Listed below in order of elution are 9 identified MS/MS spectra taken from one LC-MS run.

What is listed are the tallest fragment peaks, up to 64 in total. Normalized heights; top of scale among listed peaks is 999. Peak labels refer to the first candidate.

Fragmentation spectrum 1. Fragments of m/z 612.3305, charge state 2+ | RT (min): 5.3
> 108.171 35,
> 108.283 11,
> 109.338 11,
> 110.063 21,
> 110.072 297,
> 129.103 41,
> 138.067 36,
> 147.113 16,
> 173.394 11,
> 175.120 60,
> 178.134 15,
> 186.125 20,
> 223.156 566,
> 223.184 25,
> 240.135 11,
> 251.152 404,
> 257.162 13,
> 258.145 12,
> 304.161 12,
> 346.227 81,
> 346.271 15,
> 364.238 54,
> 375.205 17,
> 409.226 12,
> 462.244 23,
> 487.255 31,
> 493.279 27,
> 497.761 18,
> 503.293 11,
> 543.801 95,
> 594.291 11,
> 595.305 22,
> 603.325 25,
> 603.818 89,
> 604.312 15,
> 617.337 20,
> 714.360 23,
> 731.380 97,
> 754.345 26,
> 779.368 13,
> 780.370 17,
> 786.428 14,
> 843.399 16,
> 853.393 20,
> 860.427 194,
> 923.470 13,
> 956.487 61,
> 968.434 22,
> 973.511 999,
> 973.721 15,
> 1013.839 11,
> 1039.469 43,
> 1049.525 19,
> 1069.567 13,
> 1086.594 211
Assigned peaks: Imm-H = 110.07 | y1 = 175.12 | a2 = 223.16 | b2 = 251.15 | y2 = 304.16 | b3-18 = 346.23 | b3 = 364.24 | y3 = 375.21 | y8^2+ = 487.26 | b4 = 493.28 | y4 = 503.29 | y9^2+ = 543.80 | precursor-18^2+ = 603.33 | precursor-17^2+ = 603.82 | y5 = 617.34 | y6-17 = 714.36 | y6 = 731.38 | y7-17 = 843.40 | y7 = 860.43 | y8-17 = 956.49 | y8 = 973.51 | b9 = 1049.53 | y9-17 = 1069.57 | y9 = 1086.59
Match: HILENNKAER
Posterior probability: 0.99
Calculated mass: 1222.6418 Da

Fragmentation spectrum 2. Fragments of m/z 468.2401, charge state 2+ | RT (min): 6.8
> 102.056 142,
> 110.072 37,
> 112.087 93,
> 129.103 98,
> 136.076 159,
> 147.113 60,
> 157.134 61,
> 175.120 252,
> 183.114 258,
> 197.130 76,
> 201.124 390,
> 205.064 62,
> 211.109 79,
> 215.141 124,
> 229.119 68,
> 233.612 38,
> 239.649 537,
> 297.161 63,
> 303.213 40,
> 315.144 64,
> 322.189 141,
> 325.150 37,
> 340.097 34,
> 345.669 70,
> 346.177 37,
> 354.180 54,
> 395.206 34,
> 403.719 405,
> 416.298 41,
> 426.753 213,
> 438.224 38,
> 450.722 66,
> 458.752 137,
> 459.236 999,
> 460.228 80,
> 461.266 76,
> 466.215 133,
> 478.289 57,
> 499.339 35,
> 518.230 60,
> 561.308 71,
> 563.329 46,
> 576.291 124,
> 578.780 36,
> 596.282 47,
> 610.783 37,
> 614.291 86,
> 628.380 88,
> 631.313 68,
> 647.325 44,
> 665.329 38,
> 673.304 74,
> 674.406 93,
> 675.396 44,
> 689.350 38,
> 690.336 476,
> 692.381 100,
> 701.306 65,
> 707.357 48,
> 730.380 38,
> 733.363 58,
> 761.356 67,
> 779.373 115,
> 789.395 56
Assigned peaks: a1 = 102.06 | Imm-R-17 = 112.09 | y1 = 175.12 | a2 = 201.12 | b2-18 = 211.11 | b2 = 229.12 | y4^2+ = 297.16 | y2 = 322.19 | b3-18 = 325.15 | y5-17^2+ = 345.67 | y5^2+ = 354.18 | y6-17^2+ = 395.21 | y6^2+ = 403.72 | precursor-18^2+ = 459.24 | y3-17 = 461.27 | y3 = 478.29 | y4-17 = 576.29 | b5-18 = 596.28 | b5 = 614.29 | y5-18 = 689.35 | y5-17 = 690.34 | y5 = 707.36 | a6 = 733.36 | b6 = 761.36 | y6-17 = 789.40
Match: EVNDRFR
Posterior probability: 0.99
Calculated mass: 934.4621 Da

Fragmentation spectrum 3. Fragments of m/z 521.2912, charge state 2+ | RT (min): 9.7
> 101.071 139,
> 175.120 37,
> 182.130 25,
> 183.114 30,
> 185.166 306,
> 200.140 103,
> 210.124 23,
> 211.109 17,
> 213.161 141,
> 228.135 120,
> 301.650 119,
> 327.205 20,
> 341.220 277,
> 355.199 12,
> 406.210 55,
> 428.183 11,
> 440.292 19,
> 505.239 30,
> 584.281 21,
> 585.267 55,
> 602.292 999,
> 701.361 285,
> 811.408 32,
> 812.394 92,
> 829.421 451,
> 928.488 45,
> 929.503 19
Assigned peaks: Imm-Q = 101.07 | y1 = 175.12 | a2 = 185.17 | internal VQ-28 = 200.14 | b2 = 213.16 | internal VQ = 228.14 | y5^2+ = 301.65 | internal VQV = 327.21 | b3 = 341.22 | y7-18^2+ = 406.21 | internal PSNE = 428.18 | b4 = 440.29 | y4 = 505.24 | y5-18 = 584.28 | y5-17 = 585.27 | y5 = 602.29 | y6 = 701.36 | y7-18 = 811.41 | y7-17 = 812.39 | y7 = 829.42 | y8 = 928.49
Match: IVQVPSNER
Posterior probability: 0.99
Calculated mass: 1040.5615 Da

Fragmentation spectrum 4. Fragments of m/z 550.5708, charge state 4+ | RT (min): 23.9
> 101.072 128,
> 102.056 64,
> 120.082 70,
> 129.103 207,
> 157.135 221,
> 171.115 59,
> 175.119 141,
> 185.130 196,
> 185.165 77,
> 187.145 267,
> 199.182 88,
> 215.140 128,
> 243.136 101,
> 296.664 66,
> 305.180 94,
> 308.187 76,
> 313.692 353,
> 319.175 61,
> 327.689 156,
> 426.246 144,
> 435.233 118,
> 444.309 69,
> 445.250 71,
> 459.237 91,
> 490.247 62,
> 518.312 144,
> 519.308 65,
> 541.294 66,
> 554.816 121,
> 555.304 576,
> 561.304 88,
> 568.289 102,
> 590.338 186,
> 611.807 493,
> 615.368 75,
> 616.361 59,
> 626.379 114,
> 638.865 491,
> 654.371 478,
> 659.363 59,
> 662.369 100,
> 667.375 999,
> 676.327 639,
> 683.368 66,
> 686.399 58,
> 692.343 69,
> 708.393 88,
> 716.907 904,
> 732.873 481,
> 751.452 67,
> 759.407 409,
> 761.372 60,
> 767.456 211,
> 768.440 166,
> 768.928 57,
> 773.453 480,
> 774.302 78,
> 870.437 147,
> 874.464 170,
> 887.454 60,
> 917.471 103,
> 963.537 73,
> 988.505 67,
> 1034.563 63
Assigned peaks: Imm-E = 102.06 | y1 = 175.12 | b6-17^2+ = 319.18 | b6^2+ = 327.69 | y11^3+ = 426.25 | y3 = 444.31 | y12^3+ = 445.25 | y9^2+ = 554.82 | b5 = 555.30 | y10^2+ = 590.34 | a6 = 626.38 | y11^2+ = 638.87 | b6 = 654.37 | y12^2+ = 667.38 | y13-17^2+ = 708.39 | y13^2+ = 716.91 | b7 = 767.46 | y14^2+ = 773.45
Match: IRGNNVLVGPAAVEHLDRLR
Posterior probability: 0.90
Calculated mass: 2198.2396 Da
Likely co-fragmented peptide: LGEVRPVPDAPPFVR, charge 3, m/z 550.31; its peaks: b2 = 171.12 | y4 = 518.31 | y5 = 615.37 | y6 = 686.40 | b7 = 751.45 | b9 = 963.54 | b10 = 1034.56

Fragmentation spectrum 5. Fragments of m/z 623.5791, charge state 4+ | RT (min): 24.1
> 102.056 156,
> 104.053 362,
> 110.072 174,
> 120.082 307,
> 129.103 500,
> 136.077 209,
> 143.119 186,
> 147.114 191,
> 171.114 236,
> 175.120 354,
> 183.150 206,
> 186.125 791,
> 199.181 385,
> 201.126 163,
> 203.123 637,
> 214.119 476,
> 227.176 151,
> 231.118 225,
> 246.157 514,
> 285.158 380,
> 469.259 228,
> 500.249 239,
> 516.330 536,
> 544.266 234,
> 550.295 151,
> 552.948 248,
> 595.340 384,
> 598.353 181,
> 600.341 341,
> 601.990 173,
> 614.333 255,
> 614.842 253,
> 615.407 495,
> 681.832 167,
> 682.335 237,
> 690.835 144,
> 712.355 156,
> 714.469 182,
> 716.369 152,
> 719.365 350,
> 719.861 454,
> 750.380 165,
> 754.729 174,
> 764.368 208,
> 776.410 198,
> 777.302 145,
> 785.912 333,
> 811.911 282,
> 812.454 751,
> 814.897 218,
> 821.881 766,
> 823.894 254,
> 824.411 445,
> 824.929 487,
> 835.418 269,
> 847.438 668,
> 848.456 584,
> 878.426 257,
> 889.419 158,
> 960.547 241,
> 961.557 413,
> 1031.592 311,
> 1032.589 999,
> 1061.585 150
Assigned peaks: Imm-E = 102.06 | Imm-M = 104.05 | Imm-H = 110.07 | y1-18 = 129.10 | y1 = 147.11 | a2 = 203.12 | b2 = 231.12 | y5 = 516.33 | y7 = 714.47 | b15-18^2+ = 814.90 | b15^2+ = 823.89 | b16^2+ = 889.42 | y10 = 1061.59
Match: MVNIAM[+15.9949]HGHNPVLSEMVVAAARK
Posterior probability: 0.85
Calculated mass: 2490.2658 Da

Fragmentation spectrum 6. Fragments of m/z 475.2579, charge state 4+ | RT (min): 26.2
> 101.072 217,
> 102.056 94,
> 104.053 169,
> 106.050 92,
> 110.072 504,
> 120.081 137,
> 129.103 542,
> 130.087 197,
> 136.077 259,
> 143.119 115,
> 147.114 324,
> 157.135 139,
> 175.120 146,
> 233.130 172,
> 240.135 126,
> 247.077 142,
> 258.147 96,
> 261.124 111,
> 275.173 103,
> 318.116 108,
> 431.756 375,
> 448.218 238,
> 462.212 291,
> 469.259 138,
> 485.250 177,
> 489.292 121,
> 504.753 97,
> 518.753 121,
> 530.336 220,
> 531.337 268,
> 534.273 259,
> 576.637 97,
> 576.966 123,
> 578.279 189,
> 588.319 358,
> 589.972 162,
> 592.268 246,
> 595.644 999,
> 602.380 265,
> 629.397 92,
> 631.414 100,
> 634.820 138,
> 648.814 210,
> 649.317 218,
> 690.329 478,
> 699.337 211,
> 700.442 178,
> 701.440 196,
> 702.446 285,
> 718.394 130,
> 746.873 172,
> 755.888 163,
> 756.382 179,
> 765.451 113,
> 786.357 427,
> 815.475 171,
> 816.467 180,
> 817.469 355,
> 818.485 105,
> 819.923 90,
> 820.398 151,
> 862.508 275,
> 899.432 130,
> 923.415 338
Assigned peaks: Imm-Q = 101.07 | Imm-H = 110.07 | y1-18 = 129.10 | y1-17 = 130.09 | Imm-Y = 136.08 | a2 = 143.12 | y1 = 147.11 | y2-17 = 258.15 | y2 = 275.17 | y7^2+ = 431.76 | b9^2+ = 518.75 | y14^3+ = 576.64 | y14^3+ iso1 = 576.97 | y15^3+ = 595.64 | b11^2+ = 648.81 | b11^2+ iso1 = 649.32 | b13-18^2+ = 746.87 | b13^2+ = 755.89 | y6 = 765.45 | y7 = 862.51 | b8 = 899.43
Match: LGVRGDWDHPYLTLQK
Posterior probability: 0.99
Calculated mass: 1896.9846 Da

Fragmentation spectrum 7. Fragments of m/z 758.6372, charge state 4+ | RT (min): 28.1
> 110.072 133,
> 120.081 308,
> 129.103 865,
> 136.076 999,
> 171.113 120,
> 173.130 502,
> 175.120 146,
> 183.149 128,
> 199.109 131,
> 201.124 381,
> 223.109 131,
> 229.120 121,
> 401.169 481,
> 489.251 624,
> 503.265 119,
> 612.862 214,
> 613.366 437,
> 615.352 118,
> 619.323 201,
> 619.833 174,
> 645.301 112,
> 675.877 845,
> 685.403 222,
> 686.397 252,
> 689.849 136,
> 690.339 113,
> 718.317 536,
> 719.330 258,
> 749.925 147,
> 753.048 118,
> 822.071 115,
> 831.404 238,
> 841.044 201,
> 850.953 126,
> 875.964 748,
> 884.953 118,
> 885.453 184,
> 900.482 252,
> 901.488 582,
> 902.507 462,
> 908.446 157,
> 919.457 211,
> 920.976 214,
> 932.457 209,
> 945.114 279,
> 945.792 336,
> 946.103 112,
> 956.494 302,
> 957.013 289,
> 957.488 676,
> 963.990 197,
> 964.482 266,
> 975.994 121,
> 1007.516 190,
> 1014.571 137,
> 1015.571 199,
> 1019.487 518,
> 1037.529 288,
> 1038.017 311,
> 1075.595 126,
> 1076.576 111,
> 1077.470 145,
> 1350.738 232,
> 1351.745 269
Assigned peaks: Imm-F = 120.08 | y1-18 = 129.10 | Imm-Y = 136.08 | internal PTSD = 401.17 | y4 = 489.25 | b10^2+ = 619.32 | b11^2+ = 675.88 | y6 = 718.32 | y7 = 831.40 | b15^2+ = 875.96 | y24^3+ = 919.46 | y8 = 932.46 | b16^2+ = 957.49 | y9 = 1019.49 | b8 = 1037.53 | b11 = 1350.74 | b11 iso1 = 1351.75
Match: FKDKKQDFSLIPTSDYVSTLNDPNMK
Posterior probability: 0.90
Calculated mass: 3030.5008 Da

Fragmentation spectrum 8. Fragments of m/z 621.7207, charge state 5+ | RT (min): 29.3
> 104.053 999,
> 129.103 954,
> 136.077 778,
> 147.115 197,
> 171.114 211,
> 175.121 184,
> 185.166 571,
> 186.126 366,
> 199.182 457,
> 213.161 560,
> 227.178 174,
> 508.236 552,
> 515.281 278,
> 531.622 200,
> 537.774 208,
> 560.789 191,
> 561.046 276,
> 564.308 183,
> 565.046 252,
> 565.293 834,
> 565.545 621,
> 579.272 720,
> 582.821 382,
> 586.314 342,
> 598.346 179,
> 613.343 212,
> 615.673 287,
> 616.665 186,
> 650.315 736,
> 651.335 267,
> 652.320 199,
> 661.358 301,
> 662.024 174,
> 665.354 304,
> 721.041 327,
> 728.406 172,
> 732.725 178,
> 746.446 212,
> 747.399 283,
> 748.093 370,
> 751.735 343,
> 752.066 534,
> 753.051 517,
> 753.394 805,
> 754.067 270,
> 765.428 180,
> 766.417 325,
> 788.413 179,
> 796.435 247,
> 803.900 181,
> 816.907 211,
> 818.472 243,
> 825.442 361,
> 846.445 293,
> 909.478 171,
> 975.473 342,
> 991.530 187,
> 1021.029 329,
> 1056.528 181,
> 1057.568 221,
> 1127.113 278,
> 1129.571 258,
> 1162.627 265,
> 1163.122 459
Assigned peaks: Imm-M = 104.05 | Imm-Y = 136.08 | y1 = 175.12 | a2 = 185.17 | b2 = 213.16 | y3 = 508.24 | y4 = 579.27 | y5-64 = 586.31 | y5 = 650.32 | b6 = 661.36 | b20^3+ = 732.73 | b21^3+ = 751.74 | b21^3+ iso1 = 752.07 | b18^2+ = 991.53 | b21^2+ = 1127.11 | b22^2+ = 1162.63 | b22^2+ iso1 = 1163.12
Match: IVVAYDKTGKPITTHDLEVDGAMAAWM[+15.9949]R
Posterior probability: 0.90
Calculated mass: 3103.5471 Da

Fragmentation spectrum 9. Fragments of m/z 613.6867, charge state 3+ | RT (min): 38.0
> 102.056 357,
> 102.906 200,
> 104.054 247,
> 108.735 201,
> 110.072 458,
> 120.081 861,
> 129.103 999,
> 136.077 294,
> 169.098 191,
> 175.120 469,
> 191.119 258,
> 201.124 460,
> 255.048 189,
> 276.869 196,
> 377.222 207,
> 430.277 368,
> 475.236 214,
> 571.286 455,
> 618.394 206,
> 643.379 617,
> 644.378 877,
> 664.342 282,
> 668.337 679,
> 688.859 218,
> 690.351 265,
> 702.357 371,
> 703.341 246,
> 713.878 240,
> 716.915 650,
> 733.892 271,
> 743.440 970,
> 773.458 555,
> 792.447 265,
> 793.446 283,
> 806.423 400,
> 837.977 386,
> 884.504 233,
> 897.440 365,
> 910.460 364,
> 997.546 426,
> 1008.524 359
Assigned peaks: Imm-E = 102.06 | b2-17 = 169.10 | y1 = 175.12 | y4 = 430.28 | y6 = 644.38 | y7 = 743.44 | b10 = 997.55
Match: GKLDLAQAEAVVDVIAAR
Posterior probability: 0.90
Calculated mass: 1838.0262 Da

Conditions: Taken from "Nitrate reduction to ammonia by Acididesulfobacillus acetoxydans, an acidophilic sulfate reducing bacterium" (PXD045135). The sample was obtained from Acididesulfobacillus acetoxydans. The digest was prepared with trypsin. Instrument and fragmentation method: Orbitrap Exploris 480, HCD.